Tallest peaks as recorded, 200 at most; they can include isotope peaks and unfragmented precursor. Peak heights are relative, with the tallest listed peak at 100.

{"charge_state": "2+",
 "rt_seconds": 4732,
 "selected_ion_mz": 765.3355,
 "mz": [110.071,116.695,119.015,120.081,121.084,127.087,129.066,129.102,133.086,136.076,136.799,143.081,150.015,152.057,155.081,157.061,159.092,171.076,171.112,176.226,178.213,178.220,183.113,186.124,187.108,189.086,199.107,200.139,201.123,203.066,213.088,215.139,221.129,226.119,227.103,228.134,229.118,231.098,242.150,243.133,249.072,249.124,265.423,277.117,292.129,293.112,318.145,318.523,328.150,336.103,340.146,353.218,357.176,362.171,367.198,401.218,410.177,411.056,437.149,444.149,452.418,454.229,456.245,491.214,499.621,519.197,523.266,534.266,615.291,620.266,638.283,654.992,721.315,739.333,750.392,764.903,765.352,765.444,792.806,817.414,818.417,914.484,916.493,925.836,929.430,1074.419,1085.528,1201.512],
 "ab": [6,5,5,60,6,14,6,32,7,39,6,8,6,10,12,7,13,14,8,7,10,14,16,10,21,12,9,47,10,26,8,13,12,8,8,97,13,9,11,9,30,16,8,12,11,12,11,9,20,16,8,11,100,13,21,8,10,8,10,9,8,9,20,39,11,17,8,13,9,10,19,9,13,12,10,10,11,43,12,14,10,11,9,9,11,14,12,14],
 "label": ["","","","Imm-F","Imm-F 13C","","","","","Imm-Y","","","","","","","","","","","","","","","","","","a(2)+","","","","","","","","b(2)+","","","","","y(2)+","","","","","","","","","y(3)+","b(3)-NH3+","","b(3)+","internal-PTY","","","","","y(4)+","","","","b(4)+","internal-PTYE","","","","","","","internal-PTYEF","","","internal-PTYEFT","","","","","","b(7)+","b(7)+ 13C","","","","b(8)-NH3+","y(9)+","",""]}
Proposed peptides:
1. NLEVPTYEFTSDD 0.99
PTMs: none
Theoretical neutral mass: 1528.6569 Da
Error: -0.3 ppm
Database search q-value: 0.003
Measured neutral mass: 1528.656 Da
Residues whose order the peaks leave open: N1-L2, P5-Y7, E8-F9

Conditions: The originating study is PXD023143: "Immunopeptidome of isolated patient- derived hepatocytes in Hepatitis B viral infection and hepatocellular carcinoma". Species of origin: Homo sapiens. Sample details: extract: HLA-I bound peptides (immunoprecipitation). The analysis was done without digesting the sample with a protease. Peptides were fragmented with HCD and the spectra were recorded on Orbitrap Fusion Lumos.